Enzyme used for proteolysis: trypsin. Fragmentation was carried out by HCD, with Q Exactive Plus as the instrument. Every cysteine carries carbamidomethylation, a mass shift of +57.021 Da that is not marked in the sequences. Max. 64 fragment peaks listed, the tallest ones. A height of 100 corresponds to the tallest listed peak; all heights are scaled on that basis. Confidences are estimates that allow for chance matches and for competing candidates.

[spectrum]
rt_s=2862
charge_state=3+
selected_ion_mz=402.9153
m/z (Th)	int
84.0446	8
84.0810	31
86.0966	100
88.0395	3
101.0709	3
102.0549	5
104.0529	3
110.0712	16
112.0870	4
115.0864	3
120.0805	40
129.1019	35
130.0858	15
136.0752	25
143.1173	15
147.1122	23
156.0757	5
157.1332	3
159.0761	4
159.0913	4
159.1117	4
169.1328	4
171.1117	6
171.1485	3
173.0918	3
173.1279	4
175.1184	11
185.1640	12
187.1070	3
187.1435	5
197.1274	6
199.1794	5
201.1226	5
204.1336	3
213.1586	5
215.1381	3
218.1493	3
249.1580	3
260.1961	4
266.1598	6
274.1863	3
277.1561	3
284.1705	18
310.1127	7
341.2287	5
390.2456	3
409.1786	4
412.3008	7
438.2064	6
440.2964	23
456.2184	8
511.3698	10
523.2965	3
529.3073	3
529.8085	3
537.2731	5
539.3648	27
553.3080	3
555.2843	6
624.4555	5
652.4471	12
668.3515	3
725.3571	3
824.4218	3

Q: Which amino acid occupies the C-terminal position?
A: K, that is, lysine.

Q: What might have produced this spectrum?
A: RALVVLVGDHK (0.99)

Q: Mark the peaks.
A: imm. K-NH3 84.0810, imm. L/I 86.0966, imm. D 88.0395, imm. H 110.0712, imm. R-NH3 112.0870, y1-H2O 129.1019, y1-NH3 130.0858, y1 147.1122, int LV-CO 185.1640, int LV 213.1586, y2-H2O 266.1598, y2 284.1705, int GDH 310.1127, b3 341.2287, int VGDH 409.1786, a4 412.3008, y4-H2O 438.2064, b4 440.2964, y4 456.2184, a5 511.3698, y5-H2O 537.2731, b5 539.3648, y5 555.2843, a6 624.4555, b6 652.4471